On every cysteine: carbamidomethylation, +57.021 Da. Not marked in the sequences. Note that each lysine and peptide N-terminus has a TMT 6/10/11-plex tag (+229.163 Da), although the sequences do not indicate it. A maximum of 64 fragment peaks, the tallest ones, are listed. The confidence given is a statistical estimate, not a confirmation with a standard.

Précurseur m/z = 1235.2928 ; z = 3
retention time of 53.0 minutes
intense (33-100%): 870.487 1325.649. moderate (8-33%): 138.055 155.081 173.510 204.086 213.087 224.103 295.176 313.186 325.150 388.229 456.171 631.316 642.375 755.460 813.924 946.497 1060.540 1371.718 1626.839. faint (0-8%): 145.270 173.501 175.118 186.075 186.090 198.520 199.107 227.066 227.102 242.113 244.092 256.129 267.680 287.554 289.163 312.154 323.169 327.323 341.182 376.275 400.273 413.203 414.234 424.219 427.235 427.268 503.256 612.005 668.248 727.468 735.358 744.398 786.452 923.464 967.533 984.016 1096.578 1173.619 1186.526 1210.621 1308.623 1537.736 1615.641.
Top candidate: GLQNIDPENDPDVTPGSVPTGPTINTTIQDVNR (confidence 99%)
Modifications: only the fixed ones; Chemical formula: C154[13C]4H256N43[15N]O58; Precursor mass error: +0.7 ppm; Matched intensity: 76%; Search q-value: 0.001; Neutral mass: 3702.857 Da
Ions assigned: [(155.081, "PG internal"), (175.118, "y(1)"), (199.107, "TP internal"), (213.087, "DP internal"), (224.103, "PGS-18 internal"), (227.102, "PE internal"), (242.113, "PGS internal"), (244.092, "EN internal"), (256.129, "TPG internal"), (289.163, "y(2)"), (312.154, "PDV internal"), (341.182, "PGSV internal"), (388.229, "y(3)"), (400.273, "b(2)"), (413.203, "PDVT internal"), (456.171, "DPEN internal"), (503.256, "y(4)"), (631.316, "y(5)"), (642.375, "b(4)"), (668.248, "PENDPD internal"), (727.468, "a(5)"), (744.398, "y(6)"), (755.460, "b(5)"), (813.924, "y(15)^2"), (870.487, "b(6)"), (946.497, "y(8)"), (967.533, "b(7)"), (984.016, "y(19)^2"), (1060.540, "y(9)"), (1096.578, "b(8)"), (1173.619, "y(10)"), (1210.621, "b(9)"), (1308.623, "b(10)-17"), (1325.649, "b(10)"), (1371.718, "y(12)"), (1537.736, "b(12)"), (1626.839, "y(15)")]

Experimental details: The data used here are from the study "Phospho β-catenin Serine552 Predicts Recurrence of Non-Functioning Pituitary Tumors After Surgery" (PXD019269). The sample material stems from Homo sapiens. Sample details: material: pituitary tumour tissue; clinical group: non-functioning pituitary tumour; extract: TiO2 phosphopeptide enrichment; tmt channels: non-invasive/non-recurrent (126), invasive (127, 129), recurrent (130); fraction: bRPLC fraction 10. Digestion of the proteins employed trypsin. Acquisition: HCD on LTQ Orbitrap.